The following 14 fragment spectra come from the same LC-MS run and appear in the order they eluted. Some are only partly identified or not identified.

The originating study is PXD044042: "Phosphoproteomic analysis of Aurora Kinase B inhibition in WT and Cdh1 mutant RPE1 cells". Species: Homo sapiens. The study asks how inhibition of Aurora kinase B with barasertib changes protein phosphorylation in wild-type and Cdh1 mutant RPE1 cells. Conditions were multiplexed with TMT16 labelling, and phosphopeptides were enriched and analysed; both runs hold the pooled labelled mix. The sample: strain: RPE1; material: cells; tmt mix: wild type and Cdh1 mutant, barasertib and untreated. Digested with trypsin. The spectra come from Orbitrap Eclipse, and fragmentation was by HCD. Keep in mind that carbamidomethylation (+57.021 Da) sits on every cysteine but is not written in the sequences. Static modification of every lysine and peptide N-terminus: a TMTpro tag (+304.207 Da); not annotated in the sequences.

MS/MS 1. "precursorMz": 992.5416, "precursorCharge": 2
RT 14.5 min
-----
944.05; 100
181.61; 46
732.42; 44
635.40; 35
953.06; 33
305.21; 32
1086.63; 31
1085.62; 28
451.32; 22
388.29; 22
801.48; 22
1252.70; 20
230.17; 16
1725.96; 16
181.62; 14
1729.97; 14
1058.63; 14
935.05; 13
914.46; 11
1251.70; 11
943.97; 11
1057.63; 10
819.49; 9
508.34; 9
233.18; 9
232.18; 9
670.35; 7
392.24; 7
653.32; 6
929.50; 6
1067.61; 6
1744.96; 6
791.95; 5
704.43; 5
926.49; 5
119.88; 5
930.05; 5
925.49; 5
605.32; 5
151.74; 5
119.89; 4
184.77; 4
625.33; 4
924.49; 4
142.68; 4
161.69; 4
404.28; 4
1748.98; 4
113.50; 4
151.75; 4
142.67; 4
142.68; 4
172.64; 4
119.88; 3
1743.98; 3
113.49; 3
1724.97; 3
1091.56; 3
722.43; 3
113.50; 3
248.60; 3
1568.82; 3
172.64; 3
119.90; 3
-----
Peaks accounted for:
305.21  cleaved tag
392.24  b1
451.32  y1
625.33  a3
635.40  y3
653.32  b3
704.43  y4-H3PO4
801.48  y5-H3PO4
1057.63  a4
1067.61  b4-H2O
1085.62  b4
1086.63  b4 13C
1251.70  b6-H3PO4
Top candidate: SCTKPS(ph)PSK, near certain
Mods: phosphorylation on S6
Monoisotopic mass: 1983.0682 Da
Observed mass: 1983.069 Da

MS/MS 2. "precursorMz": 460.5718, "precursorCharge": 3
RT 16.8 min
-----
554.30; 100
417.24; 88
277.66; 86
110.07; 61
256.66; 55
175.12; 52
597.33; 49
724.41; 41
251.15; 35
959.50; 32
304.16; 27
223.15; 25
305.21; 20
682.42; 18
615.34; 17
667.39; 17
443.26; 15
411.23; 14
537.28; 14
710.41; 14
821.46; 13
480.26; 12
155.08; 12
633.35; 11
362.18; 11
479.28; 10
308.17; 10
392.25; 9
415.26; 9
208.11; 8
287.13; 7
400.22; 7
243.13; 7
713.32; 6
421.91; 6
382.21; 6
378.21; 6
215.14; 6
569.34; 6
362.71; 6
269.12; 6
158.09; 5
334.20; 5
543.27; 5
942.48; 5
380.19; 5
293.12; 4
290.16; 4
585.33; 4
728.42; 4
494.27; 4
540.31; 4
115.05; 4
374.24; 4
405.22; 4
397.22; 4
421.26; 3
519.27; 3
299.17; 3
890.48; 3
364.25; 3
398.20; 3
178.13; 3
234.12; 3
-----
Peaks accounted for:
110.07  imm(H)
155.08  internal-PG
158.09  y1-NH3
175.12  y1
215.14  internal-LE-CO
223.15  internal-IH-CO
243.13  internal-LE
251.15  internal-IH
277.66  y4²⁺
287.13  y2-NH3
304.16  y2
305.21  cleaved tag
308.17  internal-GIH
334.20  y5²⁺
362.18  internal-HLE-H2O
362.71  y6²⁺
364.25  a1
380.19  internal-HLE
392.25  b1
400.22  y3-NH3
405.22  internal-PGIH
411.23  y7²⁺
417.24  y3
421.26  internal-GIHL
537.28  y4-NH3
554.30  y4
615.34  b4-H3PO4
667.39  y5
713.32  b4
724.41  y6
728.42  b5-H3PO4
821.46  y7
890.48  y8-H3PO4
Top candidate: SS(ph)PGIHLER, near certain
Mods: phosphorylation on S2
Monoisotopic mass: 1378.6931 Da
Observed mass: 1378.694 Da

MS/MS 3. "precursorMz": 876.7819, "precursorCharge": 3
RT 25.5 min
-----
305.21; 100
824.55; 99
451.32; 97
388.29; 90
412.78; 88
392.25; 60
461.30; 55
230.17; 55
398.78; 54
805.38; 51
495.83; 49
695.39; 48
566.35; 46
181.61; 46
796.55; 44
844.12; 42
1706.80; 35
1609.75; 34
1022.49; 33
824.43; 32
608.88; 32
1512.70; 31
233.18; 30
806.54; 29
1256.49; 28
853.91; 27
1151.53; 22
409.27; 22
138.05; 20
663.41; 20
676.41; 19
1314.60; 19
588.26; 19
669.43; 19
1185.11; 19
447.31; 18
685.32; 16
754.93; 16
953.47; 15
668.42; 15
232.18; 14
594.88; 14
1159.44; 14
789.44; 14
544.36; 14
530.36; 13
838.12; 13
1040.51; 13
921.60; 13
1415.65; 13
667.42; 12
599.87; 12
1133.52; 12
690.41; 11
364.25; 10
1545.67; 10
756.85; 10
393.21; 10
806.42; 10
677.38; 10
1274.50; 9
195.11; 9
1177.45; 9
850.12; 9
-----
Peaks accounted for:
195.11  internal-PP
305.21  cleaved tag
364.25  a1
392.25  b1
393.21  internal-PPPT
412.78  b2²⁺
451.32  y1
461.30  b3²⁺
530.36  internal-KP
566.35  y2
588.26  internal-PPTYE
599.87  b6-H2O²⁺
608.88  b6²⁺
677.38  y3-H2O
685.32  internal-PPPTYE
690.41  b7²⁺
695.39  y3
754.93  b8²⁺
756.85  y10-H3PO4²⁺
789.44  b9-H3PO4²⁺
796.55  a2
805.38  y11-H3PO4²⁺
806.42  y4-H2O
806.54  b2-H2O
824.43  y4
824.55  b2
844.12  prec-H3PO4³⁺
853.91  y12-H3PO4²⁺
921.60  b3
953.47  y5
1022.49  y6-H3PO4
1040.51  b13-H3PO4²⁺
1151.53  y7-H3PO4
1314.60  y8-H3PO4
1415.65  y9-H3PO4
1512.70  y10-H3PO4
1609.75  y11-H3PO4
1706.80  y12-H3PO4
Top candidate: SKPPPTYES(ph)EEEDK, near certain
Mods: phosphorylation on S9
Monoisotopic mass: 2627.3189 Da
Observed mass: 2627.324 Da

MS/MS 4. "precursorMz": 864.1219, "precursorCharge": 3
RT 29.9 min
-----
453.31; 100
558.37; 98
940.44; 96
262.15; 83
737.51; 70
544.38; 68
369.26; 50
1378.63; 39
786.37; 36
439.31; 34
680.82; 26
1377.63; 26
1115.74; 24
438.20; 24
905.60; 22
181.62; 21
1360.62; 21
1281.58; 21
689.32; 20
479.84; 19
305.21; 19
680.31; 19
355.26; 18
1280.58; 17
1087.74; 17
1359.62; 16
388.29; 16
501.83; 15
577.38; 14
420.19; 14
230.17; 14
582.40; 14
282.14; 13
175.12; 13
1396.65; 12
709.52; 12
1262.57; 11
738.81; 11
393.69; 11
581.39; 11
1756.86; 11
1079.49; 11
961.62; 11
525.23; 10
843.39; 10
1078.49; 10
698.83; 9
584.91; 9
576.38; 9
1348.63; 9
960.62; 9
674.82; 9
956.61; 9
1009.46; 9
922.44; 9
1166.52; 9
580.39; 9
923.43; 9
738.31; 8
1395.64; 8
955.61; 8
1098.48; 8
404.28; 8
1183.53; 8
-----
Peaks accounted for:
175.12  y1
262.15  y2
282.14  internal-PPS
305.21  cleaved tag
369.26  b1²⁺
393.69  y7²⁺
453.31  b3²⁺
501.83  b4²⁺
525.23  internal-PPSQD
558.37  b5²⁺
689.32  y6
709.52  a1
737.51  b1
738.31  y14²⁺
738.81  y14²⁺ 13C
786.37  y7
843.39  y8
905.60  b3
922.44  y9-H2O
923.43  y9-NH3
940.44  y9
1009.46  y10-H3PO4
1087.74  a5
1115.74  b5
1183.53  y12-H3PO4
1280.58  y13-H3PO4
1281.58  y13-H3PO4 13C
1377.63  y14-H3PO4
1378.63  y14-H3PO4 13C
Top candidate: KPAPLPPSSS(ph)PGPPSQDSR, very likely
Mods: phosphorylation on S10
Monoisotopic mass: 2589.3449 Da
Observed mass: 2589.344 Da

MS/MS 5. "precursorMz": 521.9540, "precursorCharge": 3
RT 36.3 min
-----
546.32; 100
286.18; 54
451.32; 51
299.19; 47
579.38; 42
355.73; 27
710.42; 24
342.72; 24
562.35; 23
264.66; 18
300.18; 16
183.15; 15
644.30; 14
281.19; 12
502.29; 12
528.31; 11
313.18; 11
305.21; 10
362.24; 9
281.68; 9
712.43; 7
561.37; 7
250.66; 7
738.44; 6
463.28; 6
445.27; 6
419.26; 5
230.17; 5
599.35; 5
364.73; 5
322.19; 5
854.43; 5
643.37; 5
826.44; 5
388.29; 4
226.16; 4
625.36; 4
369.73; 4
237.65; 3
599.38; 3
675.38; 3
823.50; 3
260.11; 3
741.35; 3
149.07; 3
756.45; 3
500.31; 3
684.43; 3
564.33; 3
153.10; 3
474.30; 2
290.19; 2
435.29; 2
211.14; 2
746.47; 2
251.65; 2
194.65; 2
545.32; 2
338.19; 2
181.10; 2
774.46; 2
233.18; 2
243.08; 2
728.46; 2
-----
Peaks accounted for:
183.15  internal-PL-CO
211.14  internal-PL
226.16  y1²⁺
260.11  internal-MQ
281.68  y2-NH3²⁺
290.19  y2²⁺
305.21  cleaved tag
362.24  b1
435.29  a2
445.27  b2-H2O
451.32  y1
463.28  b2
502.29  y6-H3PO4²⁺
546.32  b3-H3PO4
561.37  y2-H2O
562.35  y2-NH3
579.38  y2
643.37  b4-H3PO4
644.30  b3
710.42  y3
741.35  b4
756.45  b5-H3PO4
823.50  y4
826.44  a5
854.43  b5
Top candidate: GTT(ph)PLMQK, near certain
Mods: phosphorylation on T3
Monoisotopic mass: 1562.8389 Da
Observed mass: 1562.840 Da

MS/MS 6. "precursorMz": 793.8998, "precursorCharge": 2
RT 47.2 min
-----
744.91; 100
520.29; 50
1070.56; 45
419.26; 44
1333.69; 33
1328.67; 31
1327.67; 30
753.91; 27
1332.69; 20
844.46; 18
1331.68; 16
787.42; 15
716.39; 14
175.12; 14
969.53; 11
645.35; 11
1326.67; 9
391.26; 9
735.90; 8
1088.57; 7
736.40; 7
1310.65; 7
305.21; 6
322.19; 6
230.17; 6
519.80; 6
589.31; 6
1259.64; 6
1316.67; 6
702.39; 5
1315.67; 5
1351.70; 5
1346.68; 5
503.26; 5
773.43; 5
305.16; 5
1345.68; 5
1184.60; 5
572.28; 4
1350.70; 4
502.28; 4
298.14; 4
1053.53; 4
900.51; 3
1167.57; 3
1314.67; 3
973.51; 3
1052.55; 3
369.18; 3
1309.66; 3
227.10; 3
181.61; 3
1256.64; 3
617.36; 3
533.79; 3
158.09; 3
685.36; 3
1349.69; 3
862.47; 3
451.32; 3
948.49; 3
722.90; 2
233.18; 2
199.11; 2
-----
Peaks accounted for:
158.09  y1-NH3
175.12  y1
199.11  internal-PT
227.10  internal-PE
298.14  internal-PEA
305.16  y2-NH3
305.21  cleaved tag
322.19  y2
369.18  internal-PEAA
391.26  a1
419.26  b1
502.28  y4-H2O
503.26  y4-NH3
520.29  y4
589.31  y5-H3PO4
617.36  a3
645.35  b3
702.39  y6-H3PO4
716.39  b4
744.91  prec-H3PO4²⁺
773.43  y7-H3PO4
787.42  b5
844.46  y8-H3PO4
900.51  b6
969.53  b7-H3PO4
973.51  y9-H3PO4
1070.56  y10-H3PO4
Top candidate: NPEAALS(ph)PTFR, near certain
Mods: phosphorylation on S7
Monoisotopic mass: 1585.7826 Da
Observed mass: 1585.785 Da

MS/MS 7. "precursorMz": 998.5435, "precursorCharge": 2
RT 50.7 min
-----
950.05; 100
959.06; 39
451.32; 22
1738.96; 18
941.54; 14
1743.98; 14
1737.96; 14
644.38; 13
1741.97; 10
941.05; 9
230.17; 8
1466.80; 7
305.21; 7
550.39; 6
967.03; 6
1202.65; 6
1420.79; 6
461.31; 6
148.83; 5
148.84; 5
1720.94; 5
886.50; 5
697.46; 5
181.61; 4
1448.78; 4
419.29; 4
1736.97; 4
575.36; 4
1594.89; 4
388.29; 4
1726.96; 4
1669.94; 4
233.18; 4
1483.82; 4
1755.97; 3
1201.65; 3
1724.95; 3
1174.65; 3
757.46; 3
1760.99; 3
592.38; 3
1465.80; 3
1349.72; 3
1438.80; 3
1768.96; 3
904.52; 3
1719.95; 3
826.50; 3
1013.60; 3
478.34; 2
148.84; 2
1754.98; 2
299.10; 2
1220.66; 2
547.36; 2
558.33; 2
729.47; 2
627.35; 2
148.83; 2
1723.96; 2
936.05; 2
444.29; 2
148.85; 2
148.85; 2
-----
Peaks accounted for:
305.21  cleaved tag
451.32  y1
461.31  b1
547.36  a2
550.39  y2
558.33  b2-NH3
575.36  b2
644.38  b3-H2O
697.46  y3
757.46  b4-H2O
826.50  y4
886.50  b5-H2O
904.52  b5
1201.65  b8-H3PO4
Top candidate: RNSLES(ph)VEFVK, toss-up; RNS(ph)LESVEFVK, toss-up
The site of the modification is ambiguous.
Observed mass: 1995.072 Da

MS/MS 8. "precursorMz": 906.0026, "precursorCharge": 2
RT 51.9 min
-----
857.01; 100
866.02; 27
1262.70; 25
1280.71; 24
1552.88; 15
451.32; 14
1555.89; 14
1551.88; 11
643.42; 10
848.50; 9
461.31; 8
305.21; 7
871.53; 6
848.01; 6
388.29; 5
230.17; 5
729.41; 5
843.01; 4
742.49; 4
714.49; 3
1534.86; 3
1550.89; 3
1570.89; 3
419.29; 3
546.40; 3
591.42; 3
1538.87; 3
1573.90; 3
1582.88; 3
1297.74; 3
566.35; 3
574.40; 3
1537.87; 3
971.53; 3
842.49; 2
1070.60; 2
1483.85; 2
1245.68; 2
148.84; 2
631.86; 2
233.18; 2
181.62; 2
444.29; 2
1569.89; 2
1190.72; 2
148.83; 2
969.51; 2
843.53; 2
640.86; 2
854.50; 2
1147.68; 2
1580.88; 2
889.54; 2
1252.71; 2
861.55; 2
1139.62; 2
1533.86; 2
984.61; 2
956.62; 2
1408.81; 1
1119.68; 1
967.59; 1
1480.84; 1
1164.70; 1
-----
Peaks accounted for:
305.21  cleaved tag
451.32  y1
461.31  b1
546.40  a2
566.35  y2
574.40  b2
631.86  b8-H3PO4²⁺
643.42  b3-H3PO4
729.41  y3
742.49  b4-H3PO4
842.49  y4
857.01  prec-H3PO4²⁺
871.53  b5-H3PO4
969.51  b5
971.53  y5
984.61  b6-H3PO4
1070.60  y6
1139.62  y7-H3PO4
1147.68  b7-H3PO4
1252.71  y8-H3PO4
1262.70  b8-H3PO4
Top candidate: RLS(ph)VEIYDK, near certain
Mods: phosphorylation on S3
Monoisotopic mass: 1809.9887 Da
Observed mass: 1809.991 Da

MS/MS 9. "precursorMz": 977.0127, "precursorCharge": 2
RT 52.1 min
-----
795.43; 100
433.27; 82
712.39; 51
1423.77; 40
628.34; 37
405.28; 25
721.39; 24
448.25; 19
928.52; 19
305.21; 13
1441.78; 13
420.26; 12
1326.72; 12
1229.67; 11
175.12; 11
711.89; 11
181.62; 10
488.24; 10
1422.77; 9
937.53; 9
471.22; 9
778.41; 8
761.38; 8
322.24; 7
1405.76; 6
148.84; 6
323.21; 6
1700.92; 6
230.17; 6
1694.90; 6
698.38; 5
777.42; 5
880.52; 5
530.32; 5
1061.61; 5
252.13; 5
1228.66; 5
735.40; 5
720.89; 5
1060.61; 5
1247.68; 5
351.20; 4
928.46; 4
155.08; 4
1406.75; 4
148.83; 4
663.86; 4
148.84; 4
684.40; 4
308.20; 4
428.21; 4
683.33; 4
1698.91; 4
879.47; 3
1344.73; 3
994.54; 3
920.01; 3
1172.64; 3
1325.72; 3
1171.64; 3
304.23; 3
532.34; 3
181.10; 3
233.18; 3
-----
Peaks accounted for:
155.08  internal-PG
175.12  y1
252.13  internal-PPG
305.21  cleaved tag
308.20  internal-PPL
351.20  internal-PGPV
405.28  a1
433.27  b1
448.25  internal-PPGPV
471.22  y4-NH3
488.24  y4
530.32  b2
684.40  b4
698.38  y6
711.89  y14-H3PO4²⁺
777.42  y7-H2O
778.41  y7-NH3
795.43  y7
880.52  b6
1060.61  b8-H3PO4
1061.61  b8-H3PO4 13C
1171.64  y11-H3PO4
1172.64  y11-H3PO4 13C
1228.66  y12-H3PO4
1325.72  y13-H3PO4
1422.77  y14-H3PO4
Top candidate: QPPGPVPT(ph)PPLPSER, near certain
Mods: phosphorylation on T8
Monoisotopic mass: 1952.0093 Da
Observed mass: 1952.011 Da

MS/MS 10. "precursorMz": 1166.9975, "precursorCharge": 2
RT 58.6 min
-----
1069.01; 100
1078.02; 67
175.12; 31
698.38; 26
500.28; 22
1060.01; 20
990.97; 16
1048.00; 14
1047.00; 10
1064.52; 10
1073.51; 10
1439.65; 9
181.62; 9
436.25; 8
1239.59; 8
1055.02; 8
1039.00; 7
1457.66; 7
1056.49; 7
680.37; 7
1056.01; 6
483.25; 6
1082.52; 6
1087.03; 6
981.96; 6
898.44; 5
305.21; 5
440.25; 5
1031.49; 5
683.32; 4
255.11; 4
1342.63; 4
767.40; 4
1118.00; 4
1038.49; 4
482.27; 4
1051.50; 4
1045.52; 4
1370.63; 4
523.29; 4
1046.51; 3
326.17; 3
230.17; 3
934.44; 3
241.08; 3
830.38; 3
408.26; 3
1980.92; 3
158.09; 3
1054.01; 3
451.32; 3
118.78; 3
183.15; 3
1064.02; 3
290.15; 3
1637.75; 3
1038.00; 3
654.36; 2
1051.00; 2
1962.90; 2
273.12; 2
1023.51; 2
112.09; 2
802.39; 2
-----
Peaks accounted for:
112.09  imm(R-NH3)
158.09  y1-NH3
175.12  y1
273.12  y2-NH3
290.15  y2
305.21  cleaved tag
326.17  internal-PLD
408.26  a1
436.25  b1
482.27  y4-H2O
483.25  y4-NH3
500.28  y4
523.29  b2
680.37  y6-H2O
683.32  b3
698.38  y6
767.40  y7-H3PO4
802.39  a4
830.38  b4
898.44  y8-H3PO4
1045.52  a6
1056.49  b6-NH3
1073.51  b6
1118.00  prec-H3PO4²⁺
1239.59  b8-H3PO4
1370.63  b9-H3PO4
Top candidate: MSCFSRPS(ph)MS(ph)PTPLDR, likely; MSCFSRPS(ph)MSPT(ph)PLDR, long shot
The site of the modification is ambiguous.
Observed mass: 2331.980 Da

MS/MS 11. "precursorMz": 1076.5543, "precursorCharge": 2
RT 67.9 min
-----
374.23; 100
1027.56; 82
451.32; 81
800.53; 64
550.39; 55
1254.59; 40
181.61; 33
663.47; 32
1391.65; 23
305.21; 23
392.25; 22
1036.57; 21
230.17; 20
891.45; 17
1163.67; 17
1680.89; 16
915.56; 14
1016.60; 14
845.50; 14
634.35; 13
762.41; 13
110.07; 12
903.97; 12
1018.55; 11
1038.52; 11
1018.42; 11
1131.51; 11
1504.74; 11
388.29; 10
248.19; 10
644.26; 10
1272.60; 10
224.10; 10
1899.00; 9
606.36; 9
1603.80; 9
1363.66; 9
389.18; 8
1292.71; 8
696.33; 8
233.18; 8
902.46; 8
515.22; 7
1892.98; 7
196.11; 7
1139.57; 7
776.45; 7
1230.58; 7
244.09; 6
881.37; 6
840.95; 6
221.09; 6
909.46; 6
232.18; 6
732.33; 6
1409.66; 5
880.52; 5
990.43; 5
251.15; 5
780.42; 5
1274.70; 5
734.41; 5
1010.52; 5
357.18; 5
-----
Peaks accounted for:
110.07  imm(H)
251.15  internal-HL
305.21  cleaved tag
389.18  internal-PYQ
451.32  y1
550.39  y2
634.35  b3-H3PO4
663.47  y3
696.33  b9-H3PO4²⁺
732.33  b3
762.41  b4-H3PO4
800.53  y4
840.95  y11²⁺
891.45  b5-H3PO4
915.56  y5
1016.60  y6
1027.56  prec-H3PO4²⁺
1038.52  b6-H3PO4
1139.57  b7-H3PO4
1163.67  y7
1254.59  b8-H3PO4
1274.70  y8-H2O
1292.71  y8
1391.65  b9-H3PO4
1504.74  b10-H3PO4
1603.80  b11-H3PO4
1680.89  y11
Top candidate: S(ph)PYQEFTDHLVK, near certain
Mods: phosphorylation on S1
Monoisotopic mass: 2151.0899 Da
Observed mass: 2151.094 Da

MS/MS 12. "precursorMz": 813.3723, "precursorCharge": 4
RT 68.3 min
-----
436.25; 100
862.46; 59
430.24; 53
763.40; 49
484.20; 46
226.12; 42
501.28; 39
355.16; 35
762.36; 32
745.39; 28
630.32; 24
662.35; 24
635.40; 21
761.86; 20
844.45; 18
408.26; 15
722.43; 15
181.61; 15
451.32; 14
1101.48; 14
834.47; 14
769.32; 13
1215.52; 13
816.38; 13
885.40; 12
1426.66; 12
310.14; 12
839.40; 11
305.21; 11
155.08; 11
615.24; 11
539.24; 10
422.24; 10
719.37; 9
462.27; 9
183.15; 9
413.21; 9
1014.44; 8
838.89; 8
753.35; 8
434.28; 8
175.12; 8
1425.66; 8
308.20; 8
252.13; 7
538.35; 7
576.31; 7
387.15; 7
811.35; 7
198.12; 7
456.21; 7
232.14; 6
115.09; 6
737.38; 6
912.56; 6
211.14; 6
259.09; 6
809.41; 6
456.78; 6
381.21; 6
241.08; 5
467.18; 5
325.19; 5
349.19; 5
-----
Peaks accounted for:
155.08  internal-PG
175.12  y1
183.15  internal-PL-CO
198.12  internal-PQ-CO
211.14  internal-PL
226.12  internal-PQ
232.14  y2
241.08  internal-EE-H2O
252.13  internal-PGP
259.09  internal-EE
305.21  cleaved tag
308.20  internal-PPL
325.19  internal-VPQ
349.19  internal-PGPP
355.16  internal-PQE
387.15  internal-QEE
408.26  a1
413.21  y4-NH3
422.24  internal-PPLN
430.24  y4
436.25  b1
462.27  internal-PGPPL
484.20  internal-PQEE
501.28  y5
576.31  internal-PGPPLN
615.24  internal-PQEEM
630.32  y6
662.35  b3
745.39  b4-H2O
761.86  y15-H3PO4²⁺
762.36  y15-H3PO4²⁺ 13C
763.40  b4
816.38  y8
834.47  a5
838.89  y17-H3PO4²⁺
839.40  y17-H3PO4²⁺ 13C
844.45  b5-H2O
862.46  b5
885.40  y9-H3PO4
1014.44  y10-H3PO4
1101.48  y11-H3PO4
1215.52  y12-H3PO4
1425.66  y14-H3PO4
1426.66  y14-H3PO4 13C
Top candidate: MPETVPQEEMPGPPLNSES(ph)GEEAPTGR, near certain
Mods: phosphorylation on S19
Monoisotopic mass: 3249.4532 Da
Observed mass: 3249.460 Da

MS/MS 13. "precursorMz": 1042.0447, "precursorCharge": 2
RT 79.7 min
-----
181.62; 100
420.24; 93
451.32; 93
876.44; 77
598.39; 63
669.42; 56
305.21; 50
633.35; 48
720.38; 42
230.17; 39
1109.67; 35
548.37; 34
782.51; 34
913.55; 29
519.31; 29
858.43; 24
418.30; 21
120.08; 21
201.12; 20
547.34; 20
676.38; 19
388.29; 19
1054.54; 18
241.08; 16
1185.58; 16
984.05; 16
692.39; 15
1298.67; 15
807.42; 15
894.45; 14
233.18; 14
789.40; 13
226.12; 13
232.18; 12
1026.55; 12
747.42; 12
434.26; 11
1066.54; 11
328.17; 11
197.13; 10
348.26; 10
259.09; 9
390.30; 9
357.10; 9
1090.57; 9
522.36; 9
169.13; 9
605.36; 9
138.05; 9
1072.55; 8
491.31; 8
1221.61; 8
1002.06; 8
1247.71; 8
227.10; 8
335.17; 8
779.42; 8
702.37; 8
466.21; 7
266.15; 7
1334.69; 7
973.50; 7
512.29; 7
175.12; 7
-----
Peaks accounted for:
120.08  imm(F)
169.13  internal-PV-CO
197.13  internal-PV
305.21  cleaved tag
328.17  internal-PVM
420.24  b1
451.32  y1
491.31  a2
512.29  internal-PVMLA
519.31  b2
598.39  y2
605.36  a3
633.35  b3
669.42  y3
692.39  a4
702.37  b4-H2O
720.38  b4
779.42  a5
782.51  y4
789.40  b5-H2O
807.42  b5
876.44  b6-H3PO4
913.55  y5
1072.55  b8-H3PO4
1109.67  y7
Top candidate: DVNSSS(ph)PVMLAFK, near certain
Mods: phosphorylation on S6
Monoisotopic mass: 2082.0718 Da
Observed mass: 2082.075 Da

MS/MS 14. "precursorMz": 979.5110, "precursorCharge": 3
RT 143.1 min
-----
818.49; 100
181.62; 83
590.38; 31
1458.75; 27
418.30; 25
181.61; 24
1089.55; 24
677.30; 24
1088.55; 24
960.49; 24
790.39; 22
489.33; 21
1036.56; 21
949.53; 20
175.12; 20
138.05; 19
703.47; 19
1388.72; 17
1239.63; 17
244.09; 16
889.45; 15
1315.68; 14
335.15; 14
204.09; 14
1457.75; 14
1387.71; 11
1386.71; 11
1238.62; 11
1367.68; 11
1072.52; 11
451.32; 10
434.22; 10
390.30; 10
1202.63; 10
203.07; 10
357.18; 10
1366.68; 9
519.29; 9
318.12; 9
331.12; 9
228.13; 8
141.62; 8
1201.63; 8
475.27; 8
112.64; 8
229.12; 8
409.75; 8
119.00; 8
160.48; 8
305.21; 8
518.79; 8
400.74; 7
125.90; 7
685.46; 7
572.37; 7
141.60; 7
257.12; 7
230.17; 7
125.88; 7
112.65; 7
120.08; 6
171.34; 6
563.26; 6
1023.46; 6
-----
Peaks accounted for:
175.12  y1
203.07  internal-SD
228.13  internal-NL
229.12  internal-LD
244.09  internal-DQ
257.12  internal-AAN
305.21  cleaved tag
318.12  y2-NH3
331.12  internal-SDQ
335.15  y2
357.18  internal-DQI
390.30  a1
418.30  b1
434.22  y3
489.33  b2
563.26  y4
572.37  b3-H2O
590.38  b3
677.30  y5
685.46  b4-H2O
703.47  b4
790.39  y6
818.49  b5
889.45  y7
949.53  b6
960.49  y8
1036.56  b7
1088.55  y9
1089.55  y9 13C
1201.63  y10
1202.63  y10 13C
1238.62  b9
1239.63  b9 13C
1315.68  y11
1366.68  b10
1367.68  b10 13C
1386.71  y12
1387.71  y12 13C
1388.72  y12 13C2
1457.75  y13
Top candidate: IATLDMSSDQIAANLQAVINEVCR, near certain
Mods: only the fixed ones
Monoisotopic mass: 2935.5068 Da
Observed mass: 2935.511 Da